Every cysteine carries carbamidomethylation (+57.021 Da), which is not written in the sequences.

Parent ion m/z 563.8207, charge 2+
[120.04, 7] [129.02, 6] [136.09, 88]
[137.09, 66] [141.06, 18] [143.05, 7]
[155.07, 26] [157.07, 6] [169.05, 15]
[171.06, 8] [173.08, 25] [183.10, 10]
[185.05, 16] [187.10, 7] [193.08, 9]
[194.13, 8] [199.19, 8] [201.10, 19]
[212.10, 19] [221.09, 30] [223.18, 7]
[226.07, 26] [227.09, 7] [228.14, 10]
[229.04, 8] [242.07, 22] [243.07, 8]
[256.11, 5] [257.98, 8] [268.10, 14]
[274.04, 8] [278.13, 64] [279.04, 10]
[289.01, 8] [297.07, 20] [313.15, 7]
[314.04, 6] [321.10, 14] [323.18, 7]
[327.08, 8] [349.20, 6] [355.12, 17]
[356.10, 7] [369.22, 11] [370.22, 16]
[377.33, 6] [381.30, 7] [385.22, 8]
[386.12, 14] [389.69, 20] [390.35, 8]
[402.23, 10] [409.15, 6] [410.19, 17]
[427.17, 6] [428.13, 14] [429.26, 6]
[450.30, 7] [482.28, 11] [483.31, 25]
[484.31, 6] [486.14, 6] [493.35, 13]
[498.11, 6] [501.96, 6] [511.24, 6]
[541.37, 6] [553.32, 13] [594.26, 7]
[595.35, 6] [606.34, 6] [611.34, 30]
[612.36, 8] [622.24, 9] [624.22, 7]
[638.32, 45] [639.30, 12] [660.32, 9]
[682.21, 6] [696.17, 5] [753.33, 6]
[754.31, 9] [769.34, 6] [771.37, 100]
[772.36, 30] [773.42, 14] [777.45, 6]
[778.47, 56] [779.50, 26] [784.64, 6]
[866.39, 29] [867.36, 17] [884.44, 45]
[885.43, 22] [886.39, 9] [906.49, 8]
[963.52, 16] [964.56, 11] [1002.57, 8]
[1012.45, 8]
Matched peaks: y1 +K[Label:13C(6)15N(2)] 155.07; y2 +L 268.10; y3 +T 369.22; y4 +L 482.28; y5 +A 553.32; y7 +PQ 778.47; y7^2 389.69; y9 +GA 906.49; y10 +G 963.52; b2 +YG 221.09; b3 +G 278.13; b4 +A 349.20; b5-H2O 428.13; a2 193.08; a4 321.10; y7 M+1 779.50; y10 M+1 964.56
Rank 1: YGGAPQALTLK[Label:13C(6)15N(2)] - 99%
Modifications: a heavy SILAC label on K11 | Bond coverage: 9 of 10 | Source protein: AP-2 complex subunit alpha-1 (AP2A1, O95782) | Position in protein: 846-856 | Residues whose order the peaks leave open: P5-Q6

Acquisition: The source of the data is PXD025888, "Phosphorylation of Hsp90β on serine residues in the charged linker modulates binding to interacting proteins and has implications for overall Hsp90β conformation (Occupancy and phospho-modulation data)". The sample was taken from Homo sapiens. The instrument in this experiment was Orbitrap Fusion. Low-resolution MS/MS; allow 0.5 m/z on fragment masses.